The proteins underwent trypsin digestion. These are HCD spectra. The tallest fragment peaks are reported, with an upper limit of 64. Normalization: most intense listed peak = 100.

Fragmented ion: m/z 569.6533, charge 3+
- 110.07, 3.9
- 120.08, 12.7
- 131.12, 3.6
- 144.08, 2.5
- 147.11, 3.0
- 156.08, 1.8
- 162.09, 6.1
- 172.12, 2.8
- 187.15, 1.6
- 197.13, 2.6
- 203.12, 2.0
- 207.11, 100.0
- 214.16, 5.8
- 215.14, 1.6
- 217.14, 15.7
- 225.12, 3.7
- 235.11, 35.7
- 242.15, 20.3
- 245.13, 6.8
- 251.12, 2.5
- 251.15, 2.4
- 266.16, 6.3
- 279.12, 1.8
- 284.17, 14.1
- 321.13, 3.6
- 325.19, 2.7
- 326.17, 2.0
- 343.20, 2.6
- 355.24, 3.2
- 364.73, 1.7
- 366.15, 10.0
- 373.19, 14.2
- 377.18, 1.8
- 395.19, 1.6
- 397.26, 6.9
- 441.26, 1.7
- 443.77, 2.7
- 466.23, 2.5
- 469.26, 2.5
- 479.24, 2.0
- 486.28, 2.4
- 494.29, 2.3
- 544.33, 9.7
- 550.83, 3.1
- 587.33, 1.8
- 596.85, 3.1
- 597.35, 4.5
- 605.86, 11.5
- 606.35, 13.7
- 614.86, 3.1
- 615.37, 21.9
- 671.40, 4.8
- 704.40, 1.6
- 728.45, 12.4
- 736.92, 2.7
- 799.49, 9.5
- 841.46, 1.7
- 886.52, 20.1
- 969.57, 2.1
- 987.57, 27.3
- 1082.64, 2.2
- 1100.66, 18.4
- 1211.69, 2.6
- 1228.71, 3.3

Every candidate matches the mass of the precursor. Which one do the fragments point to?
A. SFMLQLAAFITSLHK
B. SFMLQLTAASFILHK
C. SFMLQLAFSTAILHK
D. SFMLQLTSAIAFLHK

D, i.e. SFMLQLTSAIAFLHK. Compare the matched b and y ions: 14 for A, 16 for B, 14 for C and 21 for D.

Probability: 99%
Annotation:
* 147.11 = y1 +K
* 284.17 = y2 +H
* 397.26 = y3 +L
* 544.33 = y4 +F
* 615.37 = y5 +A
* 728.45 = y6 +I
* 364.73 = y6++
* 799.49 = y7 +A
* 886.52 = y8 +S
* 443.77 = y8++
* 987.57 = y9 +T
* 494.29 = y9++
* 1100.66 = y10 +L
* 550.83 = y10++
* 1228.71 = y11 +Q
* 614.86 = y11++
* 671.40 = y12++ +L
* 736.92 = y13++ +M
* 235.11 = b2 +SF
* 366.15 = b3 +M
* 479.24 = b4 +L
* 266.16 = y2-H2O
* 969.57 = y9-H2O
* 1082.64 = y10-H2O
* 1211.69 = y11-NH3
* 605.86 = y11-H2O++
* 606.35 = y11-NH3++
* 207.11 = a2
* 187.15 = internal-LT-CO
* 197.13 = internal-LT-H2O
* 214.16 = internal-LQ-CO
* 215.14 = internal-LT
* 217.14 = internal-ML-CO
* 242.15 = internal-LQ
* 245.13 = internal-ML
* 251.12 = internal-FM-CO
* 251.15 = internal-LH
* 279.12 = internal-FM
* 325.19 = internal-QLT-H2O
* 343.20 = internal-QLT
* 355.24 = internal-LQL
* 373.19 = internal-MLQ
* 469.26 = internal-AFLH
* 486.28 = internal-MLQL
* 110.07 = imm(H)
* 120.08 = imm(F)